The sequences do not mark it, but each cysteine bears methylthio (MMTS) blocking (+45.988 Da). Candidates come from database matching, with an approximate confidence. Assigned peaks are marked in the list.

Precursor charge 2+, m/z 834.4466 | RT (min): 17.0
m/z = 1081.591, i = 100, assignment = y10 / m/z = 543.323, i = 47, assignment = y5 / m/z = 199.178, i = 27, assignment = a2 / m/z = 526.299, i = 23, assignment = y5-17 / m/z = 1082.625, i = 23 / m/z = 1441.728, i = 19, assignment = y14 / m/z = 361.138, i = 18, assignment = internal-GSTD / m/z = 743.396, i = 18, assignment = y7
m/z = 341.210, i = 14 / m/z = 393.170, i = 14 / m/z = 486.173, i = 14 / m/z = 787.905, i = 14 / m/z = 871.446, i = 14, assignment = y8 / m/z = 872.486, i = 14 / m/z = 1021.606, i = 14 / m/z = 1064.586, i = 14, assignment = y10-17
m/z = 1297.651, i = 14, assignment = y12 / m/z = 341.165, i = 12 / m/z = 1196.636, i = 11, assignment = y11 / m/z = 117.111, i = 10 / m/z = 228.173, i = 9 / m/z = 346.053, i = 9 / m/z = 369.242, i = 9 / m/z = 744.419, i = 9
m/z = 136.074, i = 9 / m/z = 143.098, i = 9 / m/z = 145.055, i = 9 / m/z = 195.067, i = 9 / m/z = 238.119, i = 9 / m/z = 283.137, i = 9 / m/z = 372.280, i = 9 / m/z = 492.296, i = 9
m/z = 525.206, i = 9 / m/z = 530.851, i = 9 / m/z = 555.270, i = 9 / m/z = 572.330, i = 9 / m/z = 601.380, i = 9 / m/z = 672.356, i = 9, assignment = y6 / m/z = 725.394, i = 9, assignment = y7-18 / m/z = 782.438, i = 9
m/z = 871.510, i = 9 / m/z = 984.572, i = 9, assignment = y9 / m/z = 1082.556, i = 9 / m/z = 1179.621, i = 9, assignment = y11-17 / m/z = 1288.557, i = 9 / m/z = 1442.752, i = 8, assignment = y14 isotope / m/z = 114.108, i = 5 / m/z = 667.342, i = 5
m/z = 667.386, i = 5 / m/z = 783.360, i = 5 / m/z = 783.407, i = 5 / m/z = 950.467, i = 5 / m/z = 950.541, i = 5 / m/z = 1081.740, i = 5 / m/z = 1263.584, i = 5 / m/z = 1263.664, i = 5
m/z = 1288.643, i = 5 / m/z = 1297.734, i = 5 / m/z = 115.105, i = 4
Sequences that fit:
1) LIGSTDPLQAEPGTIR: 99%
Mods: none | Molecular formula: C72H122N20O25 | Precursor mass error: -6.2 ppm | Matched intensity: 48% | Backbone bonds with an ion: 9 of 15 | Measured neutral mass: 1666.879 Da

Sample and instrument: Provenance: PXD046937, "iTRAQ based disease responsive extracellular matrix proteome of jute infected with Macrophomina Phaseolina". Sample: Corchorus olitorius. ECM proteins extracted with CaCl2 buffer from seedlings, acetone washed, trypsin digested, iTRAQ 4-plex labelled, pooled, SCX fractionated into 8 fractions, nanoLC-MS/MS on TripleTOF 6600 in IDA mode. Recorded for this sample: run type: fraction series; material: seedling extracellular matrix; extract: CaCl2-extracted cell wall proteins; itraq mix: uninfected control (114), Macrophomina phaseolina infected 24 h (115), 48 h (116), 96 h (117); fraction: SCX fraction 8. Proteins were subjected to digestion with trypsin. Tandem mass spectra were obtained on TripleTOF 6600.